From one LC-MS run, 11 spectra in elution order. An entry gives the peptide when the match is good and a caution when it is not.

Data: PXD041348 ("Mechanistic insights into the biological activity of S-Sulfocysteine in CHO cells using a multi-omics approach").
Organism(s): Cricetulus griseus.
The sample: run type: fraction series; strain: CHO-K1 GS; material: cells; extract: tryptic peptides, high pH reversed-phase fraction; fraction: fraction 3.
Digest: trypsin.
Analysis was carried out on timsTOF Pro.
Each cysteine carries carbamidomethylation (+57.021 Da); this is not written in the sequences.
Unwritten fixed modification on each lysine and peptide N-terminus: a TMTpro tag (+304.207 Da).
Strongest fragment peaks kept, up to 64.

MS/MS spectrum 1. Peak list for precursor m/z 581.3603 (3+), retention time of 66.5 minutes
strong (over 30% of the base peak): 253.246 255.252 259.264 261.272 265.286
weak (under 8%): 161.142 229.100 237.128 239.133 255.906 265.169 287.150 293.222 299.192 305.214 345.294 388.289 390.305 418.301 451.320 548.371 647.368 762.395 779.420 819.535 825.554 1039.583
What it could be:
#1 LNDDKPK	0.90
Order not shown by the fragments: N2-D3
Annotation: y2 (548.371) | b4 (762.395) | cleaved tag (305.214) | b3 (647.368) | b1 (418.301) | a1 (390.305) | y1 (451.320)

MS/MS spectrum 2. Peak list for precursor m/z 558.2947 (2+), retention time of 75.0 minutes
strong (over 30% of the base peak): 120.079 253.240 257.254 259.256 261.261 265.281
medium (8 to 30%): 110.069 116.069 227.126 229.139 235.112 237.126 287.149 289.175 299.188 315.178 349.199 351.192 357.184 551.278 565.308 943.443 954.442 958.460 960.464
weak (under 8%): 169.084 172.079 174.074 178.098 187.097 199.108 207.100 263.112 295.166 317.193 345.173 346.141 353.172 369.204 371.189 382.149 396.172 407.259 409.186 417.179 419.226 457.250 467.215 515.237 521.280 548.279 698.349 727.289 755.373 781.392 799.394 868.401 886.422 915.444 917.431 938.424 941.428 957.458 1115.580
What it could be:
#1 MDFTAAR	0.80
#2 anything else	0.20
Annotation: imm(F) (120.079) | y5 (565.308) | b2 (551.278) | b3 (698.349) | b4 (799.394) | b4-H2O (781.392) | y5-NH3 (548.279) | prec (1115.580) | y3 (317.193)

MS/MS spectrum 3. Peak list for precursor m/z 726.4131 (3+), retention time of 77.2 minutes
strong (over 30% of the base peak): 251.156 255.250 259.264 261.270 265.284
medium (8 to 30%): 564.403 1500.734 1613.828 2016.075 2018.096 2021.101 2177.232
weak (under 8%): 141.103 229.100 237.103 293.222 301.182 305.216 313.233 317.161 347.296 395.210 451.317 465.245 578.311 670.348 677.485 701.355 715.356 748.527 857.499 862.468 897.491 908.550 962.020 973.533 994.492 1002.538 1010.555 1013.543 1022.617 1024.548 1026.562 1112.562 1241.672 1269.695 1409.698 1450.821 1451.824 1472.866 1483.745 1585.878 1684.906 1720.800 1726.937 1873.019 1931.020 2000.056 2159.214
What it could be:
#1 CKEENCAILK	0.90
Order not shown by the fragments: K2-E4
Annotation: prec (2177.232) | b7 (1500.734) | y2 (564.403) | b8 (1613.828) | b6^2 (715.356) | y1 (451.317) | b5 (1269.695) | a5 (1241.672) | b9 (1726.937) | y3 (677.485) | b4^2 (578.311) | y4 (748.527) | b7-NH3 (1483.745) | cleaved tag (305.216) | y5 (908.550) | b1 (465.245) | y6 (1022.617)

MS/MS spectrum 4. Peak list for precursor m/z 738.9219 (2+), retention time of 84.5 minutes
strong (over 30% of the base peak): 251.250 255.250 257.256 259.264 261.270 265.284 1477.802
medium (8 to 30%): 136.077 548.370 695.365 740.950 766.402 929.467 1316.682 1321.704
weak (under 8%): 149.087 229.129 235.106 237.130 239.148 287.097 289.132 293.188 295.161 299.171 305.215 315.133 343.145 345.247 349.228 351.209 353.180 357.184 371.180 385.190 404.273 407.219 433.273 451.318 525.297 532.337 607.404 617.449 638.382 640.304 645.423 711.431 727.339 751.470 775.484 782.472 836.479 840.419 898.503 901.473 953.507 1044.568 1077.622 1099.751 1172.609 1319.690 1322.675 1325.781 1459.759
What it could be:
#1 QFDAYPK	0.90
Order not shown by the fragments: F2-D3
Annotation: imm(Y) (136.077) | y2 (548.370) | b5 (929.467) | b3 (695.365) | b4 (766.402) | y3 (711.431) | y4 (782.472) | b1 (433.273) | a5 (901.473) | y1 (451.318) | cleaved tag (305.215) | y6 (1044.568)
Probable co-eluting peptide: GYLISGSSYAR, 2+, precursor 739.40. Ions: b2 (525.297) | b3 (638.382) | y6 (640.304) | y7 (727.339) | y8 (840.419) | y9 (953.507)

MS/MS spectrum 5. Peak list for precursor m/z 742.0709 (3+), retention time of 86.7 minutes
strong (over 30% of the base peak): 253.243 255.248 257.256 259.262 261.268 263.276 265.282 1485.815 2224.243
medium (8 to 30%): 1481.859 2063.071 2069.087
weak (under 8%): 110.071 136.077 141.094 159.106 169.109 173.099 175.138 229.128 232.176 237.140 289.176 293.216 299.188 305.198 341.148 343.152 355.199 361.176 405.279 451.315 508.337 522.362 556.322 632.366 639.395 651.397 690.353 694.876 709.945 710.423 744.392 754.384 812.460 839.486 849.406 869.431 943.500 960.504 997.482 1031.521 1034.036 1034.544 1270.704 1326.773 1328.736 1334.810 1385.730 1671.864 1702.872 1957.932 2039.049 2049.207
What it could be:
#1 SKWEMDTSEAK	0.90
Order not shown by the fragments: S1-M5, T7-S8
Annotation: b6 (1385.730) | y3 (651.397) | y5 (839.486) | b9 (1702.872) | y2 (522.362) | y1 (451.315) | b5 (1270.704)

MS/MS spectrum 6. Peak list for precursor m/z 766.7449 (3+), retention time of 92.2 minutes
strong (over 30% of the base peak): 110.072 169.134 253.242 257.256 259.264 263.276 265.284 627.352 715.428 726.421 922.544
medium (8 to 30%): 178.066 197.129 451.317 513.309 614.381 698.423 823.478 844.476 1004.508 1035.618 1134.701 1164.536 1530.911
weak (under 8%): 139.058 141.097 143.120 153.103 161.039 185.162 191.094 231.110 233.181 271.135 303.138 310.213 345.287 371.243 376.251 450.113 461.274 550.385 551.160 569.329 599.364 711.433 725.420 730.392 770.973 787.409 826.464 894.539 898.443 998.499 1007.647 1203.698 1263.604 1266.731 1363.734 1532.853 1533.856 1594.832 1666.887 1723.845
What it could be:
#1 AHNVPVLVCCETYK	0.99
Order not shown by the fragments: none
Annotation: b4 (726.421) | b3 (627.352) | imm(H) (110.072) | internal VP-CO (169.134) | b6 (922.544) | y3 (715.428) | y2 (614.381) | b7 (1035.618) | a4 (698.423) | y1 (451.317) | y5 (1004.508) | y6 (1164.536) | b2 (513.309) | y4 (844.476) | internal VP (197.129) | b8 (1134.701) | b5 (823.478) | internal PVL (310.213) | y4-H2O (826.464) | y7 (1263.604) | b1 (376.251) | a3 (599.364) | internal CCET (551.160) | internal CCE (450.113)

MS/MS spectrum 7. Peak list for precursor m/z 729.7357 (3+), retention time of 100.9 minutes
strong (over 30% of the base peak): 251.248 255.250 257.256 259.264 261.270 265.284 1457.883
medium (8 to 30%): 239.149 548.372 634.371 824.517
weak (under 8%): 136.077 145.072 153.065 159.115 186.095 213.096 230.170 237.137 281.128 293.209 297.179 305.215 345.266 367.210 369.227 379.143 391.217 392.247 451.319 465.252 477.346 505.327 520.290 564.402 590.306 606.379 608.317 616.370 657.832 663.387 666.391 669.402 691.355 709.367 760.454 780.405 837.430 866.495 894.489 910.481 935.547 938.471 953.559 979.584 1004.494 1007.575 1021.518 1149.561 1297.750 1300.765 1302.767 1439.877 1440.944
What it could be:
#1 SESTAGTTQFIPDPK	0.90
Order not shown by the fragments: E2-S3, T8-I11
Annotation: y2 (548.372) | y4 (760.454) | b5 (780.405) | y1 (451.319) | b1 (392.247) | b6 (837.430) | b8-H2O (1021.518) | b4 (709.367) | b4-H2O (691.355) | y3 (663.387) | b9-H2O (1149.561) | a7 (910.481) | b7 (938.471) | cleaved tag (305.215) | b3-H2O (590.306) | b3 (608.317)
Probable co-eluting peptide: SIEPYLK, 2+, precursor 729.45. Ions: b2 (505.327) | y2 (564.402) | b3 (634.371) | y4 (824.517) | b5 (894.489) | y5 (953.559) | b6 (1007.575)

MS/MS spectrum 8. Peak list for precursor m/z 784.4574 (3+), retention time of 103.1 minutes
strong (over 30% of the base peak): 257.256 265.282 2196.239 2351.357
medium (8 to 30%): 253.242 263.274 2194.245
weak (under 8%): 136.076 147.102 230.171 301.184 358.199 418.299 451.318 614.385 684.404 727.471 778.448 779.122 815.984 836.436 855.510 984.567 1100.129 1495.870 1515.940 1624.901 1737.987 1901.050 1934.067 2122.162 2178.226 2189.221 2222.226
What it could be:
#1 LTSDDVKEQIYK	0.90
Order not shown by the fragments: T2-D4, V6-K7, E8-Q9
Annotation: prec (2351.357) | y7 (1515.940) | b9 (1624.901) | y11 (1934.067) | b11 (1901.050) | y5 (984.567) | b10 (1737.987) | b1 (418.299) | y2 (614.385) | b5 (836.436) | y8^2 (815.984) | y1 (451.318) | prec-H2O^3 (778.448) | b7^2 (684.404) | imm(Y) (136.076) | y3 (727.471)

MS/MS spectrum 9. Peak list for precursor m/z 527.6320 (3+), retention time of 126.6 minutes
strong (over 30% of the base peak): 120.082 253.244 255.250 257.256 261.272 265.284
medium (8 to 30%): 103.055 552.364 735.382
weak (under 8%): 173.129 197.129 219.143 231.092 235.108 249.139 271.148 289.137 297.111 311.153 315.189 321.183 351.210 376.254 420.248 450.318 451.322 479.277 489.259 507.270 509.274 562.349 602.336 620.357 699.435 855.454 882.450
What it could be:
#1 DSLDFFTK	0.99
Order not shown by the fragments: none
Annotation: imm(F) (120.082) | b4 (735.382) | y2 (552.364) | b2 (507.270) | y1 (451.322) | b3 (620.357) | b1 (420.248) | a2 (479.277) | b5 (882.450) | y5^3 (321.183) | y3 (699.435) | b2-H2O (489.259) | b3-H2O (602.336)

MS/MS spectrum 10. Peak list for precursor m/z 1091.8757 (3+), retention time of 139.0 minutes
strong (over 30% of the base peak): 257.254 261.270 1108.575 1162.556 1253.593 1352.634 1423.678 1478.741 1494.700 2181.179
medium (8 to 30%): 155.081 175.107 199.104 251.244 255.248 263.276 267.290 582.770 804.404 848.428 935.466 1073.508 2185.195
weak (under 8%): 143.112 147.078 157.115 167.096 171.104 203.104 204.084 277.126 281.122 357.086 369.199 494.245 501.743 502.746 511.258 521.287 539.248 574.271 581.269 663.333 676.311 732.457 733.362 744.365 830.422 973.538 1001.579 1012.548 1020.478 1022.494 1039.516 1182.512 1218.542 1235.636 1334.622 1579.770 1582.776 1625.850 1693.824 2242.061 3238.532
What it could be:
#1 DTPTESSCAVAAISTPEGSPPGISTSFFR	0.90
Order not shown by the fragments: D1-T2, P3-E5, A9-V10, I13-S14, T15-S19, P20-I23, S24-R29
Annotation: b11 (1423.678) | b10 (1352.634) | b12 (1494.700) | y10 (1108.575) | b5 (848.428) | b6 (935.466) | b8 (1182.512) | b10-H2O (1334.622) | y6 (744.365) | b7 (1022.494) | b2 (521.287) | b5-H2O (830.422) | y15 (1579.770)

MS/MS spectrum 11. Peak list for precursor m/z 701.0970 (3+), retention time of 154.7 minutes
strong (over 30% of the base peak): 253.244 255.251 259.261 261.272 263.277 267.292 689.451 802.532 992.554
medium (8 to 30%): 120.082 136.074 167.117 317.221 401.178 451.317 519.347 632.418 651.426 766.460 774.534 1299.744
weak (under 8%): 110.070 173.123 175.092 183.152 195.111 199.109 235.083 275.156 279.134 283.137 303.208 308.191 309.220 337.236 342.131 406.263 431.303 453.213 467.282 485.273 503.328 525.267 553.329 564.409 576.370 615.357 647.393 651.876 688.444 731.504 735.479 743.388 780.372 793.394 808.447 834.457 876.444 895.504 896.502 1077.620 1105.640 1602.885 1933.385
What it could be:
#1 TLLGLPPLPEDSIK	0.99
Order not shown by the fragments: none
Annotation: b4 (689.451) | b5 (802.532) | y6 (992.554) | y9 (1299.744) | y3 (651.426) | a5 (774.534) | y1 (451.317) | b2 (519.347) | y4 (766.460) | b3 (632.418) | y3-H2O^2 (317.221) | internal PED (342.131) | y2 (564.409) | b1 (406.263) | y7^2 (553.329) | y7 (1105.640) | y5 (895.504)